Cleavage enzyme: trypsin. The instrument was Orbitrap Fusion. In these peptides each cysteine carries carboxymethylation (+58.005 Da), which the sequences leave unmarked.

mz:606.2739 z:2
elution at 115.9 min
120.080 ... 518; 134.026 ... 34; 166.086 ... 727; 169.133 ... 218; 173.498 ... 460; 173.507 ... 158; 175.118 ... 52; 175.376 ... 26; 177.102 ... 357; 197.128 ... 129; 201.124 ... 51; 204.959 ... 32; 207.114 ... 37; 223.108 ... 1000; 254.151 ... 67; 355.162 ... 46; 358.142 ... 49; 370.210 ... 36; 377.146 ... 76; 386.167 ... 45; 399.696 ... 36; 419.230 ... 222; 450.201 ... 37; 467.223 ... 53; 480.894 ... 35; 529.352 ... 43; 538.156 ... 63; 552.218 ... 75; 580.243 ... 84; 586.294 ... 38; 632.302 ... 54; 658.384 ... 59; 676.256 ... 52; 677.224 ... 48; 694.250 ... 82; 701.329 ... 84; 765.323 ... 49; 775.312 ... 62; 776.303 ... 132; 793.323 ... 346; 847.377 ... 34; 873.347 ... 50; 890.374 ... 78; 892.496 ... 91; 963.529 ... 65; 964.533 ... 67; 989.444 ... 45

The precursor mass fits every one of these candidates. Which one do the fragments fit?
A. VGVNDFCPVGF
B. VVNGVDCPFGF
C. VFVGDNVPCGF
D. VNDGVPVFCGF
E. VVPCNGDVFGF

Candidate A. Matched fragment ions of the b and y series: 9 for A, 5 for B, 5 for C, 4 for D and 3 for E.

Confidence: secure, 99%
Annotation: 120.080 -> F immonium, 166.086 -> y1, 169.133 -> int. PV-28, 197.128 -> int. PV, 223.108 -> y2, 254.151 -> int. PVG, 358.142 -> int. CPV, 370.210 -> b4, 377.146 -> int. NDF, 386.167 -> int. GVND, 419.230 -> y4, 467.223 -> b5-18, 580.243 -> y5, 632.302 -> b6, 765.323 -> a7, 775.312 -> b7-18, 776.303 -> b7-17, 793.323 -> b7, 873.347 -> b8-17, 890.374 -> b8, 989.444 -> b9